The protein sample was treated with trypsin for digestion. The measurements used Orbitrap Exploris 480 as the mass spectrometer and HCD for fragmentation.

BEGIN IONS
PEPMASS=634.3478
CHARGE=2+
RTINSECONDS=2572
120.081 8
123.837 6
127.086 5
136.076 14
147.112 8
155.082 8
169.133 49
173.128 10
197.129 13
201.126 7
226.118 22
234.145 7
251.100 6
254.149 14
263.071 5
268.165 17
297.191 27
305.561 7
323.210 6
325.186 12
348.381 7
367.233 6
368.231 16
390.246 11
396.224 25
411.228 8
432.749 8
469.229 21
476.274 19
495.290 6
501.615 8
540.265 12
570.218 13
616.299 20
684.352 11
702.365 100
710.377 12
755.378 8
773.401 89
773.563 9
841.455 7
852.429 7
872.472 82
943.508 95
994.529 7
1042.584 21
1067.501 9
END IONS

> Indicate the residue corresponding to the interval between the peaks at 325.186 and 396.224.
Subtraction gives 71.038, which matches the residue mass of alanine (A) (71.037).

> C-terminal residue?
Lysine [K].

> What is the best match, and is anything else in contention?
  AGPVAVAPELESK	0.99

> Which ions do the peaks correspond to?
m/z 147.11: y1 +K
m/z 234.15: y2 +S
m/z 476.27: y4 +LE
m/z 702.37: y6 +PE
m/z 773.40: y7 +A
m/z 872.47: y8 +V
m/z 943.51: y9 +A
m/z 1042.58: y10 +V
m/z 226.12: b3 +AGP
m/z 325.19: b4 +V
m/z 396.22: b5 +A
m/z 495.29: b6 +V
m/z 684.35: y6-H2O
m/z 297.19: a4
m/z 368.23: a5
m/z 127.09: int. GP-CO
m/z 155.08: int. GP
m/z 169.13: int. PV-CO
m/z 197.13: int. PV
m/z 254.15: int. GPV
m/z 268.17: int. PVA
m/z 367.23: int. PVAV
m/z 469.23: int. PELE

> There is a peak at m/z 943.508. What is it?
The signal at m/z 943.508 corresponds to y9, namely the last 9 residues (AVAPELESK), charge 1+.